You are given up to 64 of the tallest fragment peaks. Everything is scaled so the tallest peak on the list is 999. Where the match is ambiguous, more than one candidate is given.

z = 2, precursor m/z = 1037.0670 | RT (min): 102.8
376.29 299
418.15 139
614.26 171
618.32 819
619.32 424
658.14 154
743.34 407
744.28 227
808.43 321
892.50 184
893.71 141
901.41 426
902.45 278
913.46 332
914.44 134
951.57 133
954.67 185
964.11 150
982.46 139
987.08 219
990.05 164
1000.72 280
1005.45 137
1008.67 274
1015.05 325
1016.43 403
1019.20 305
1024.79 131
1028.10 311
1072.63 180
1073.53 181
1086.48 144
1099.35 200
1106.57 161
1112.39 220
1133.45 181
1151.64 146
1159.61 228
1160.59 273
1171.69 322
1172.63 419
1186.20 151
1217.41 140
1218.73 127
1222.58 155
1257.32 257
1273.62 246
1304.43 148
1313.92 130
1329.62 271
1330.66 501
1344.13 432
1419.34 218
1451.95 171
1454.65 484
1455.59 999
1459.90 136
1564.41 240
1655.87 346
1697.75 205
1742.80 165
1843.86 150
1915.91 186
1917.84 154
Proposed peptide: (+229.16)-TSPVEGLSGN(+0.98)PADLEK(+229.16) - 0.90
Cleavages seen: 11 of 15; Organism: Homo sapiens; Residues the ladder does not order: P3-V4, P11-D13, L14-E15
Fragment matches: b13 (1455.59), y3 (618.32), y11 (1330.66), y6 (901.41), y3 M+1 (619.32), b10 (1172.63), b5 (743.34), y7 (1016.43), y14 (1655.87), b7 (913.46), p-H2O++ (1028.10), y1 (376.29), b8 (1000.72), y6 M+1 (902.45), y9 (1160.59), y10 (1273.62), b5 M+1 (744.28), b15 (1697.75), y8 (1073.53), b4 (614.26), y15 (1742.80), b2 (418.15), b8-H2O (982.46), y12 (1459.90), b7 M+1 (914.44)

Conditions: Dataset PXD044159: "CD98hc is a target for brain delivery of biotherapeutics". The origin of the sample is Homo sapiens. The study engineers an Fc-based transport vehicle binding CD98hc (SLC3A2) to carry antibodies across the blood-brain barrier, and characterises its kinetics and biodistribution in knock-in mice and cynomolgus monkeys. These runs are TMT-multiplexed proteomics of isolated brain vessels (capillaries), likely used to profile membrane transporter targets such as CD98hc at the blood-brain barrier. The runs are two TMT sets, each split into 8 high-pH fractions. The peptides result from digestion with trypsin. The spectra come from Orbitrap Fusion, and fragmentation was by CID. Fragment m/z values are accurate only to about 0.5.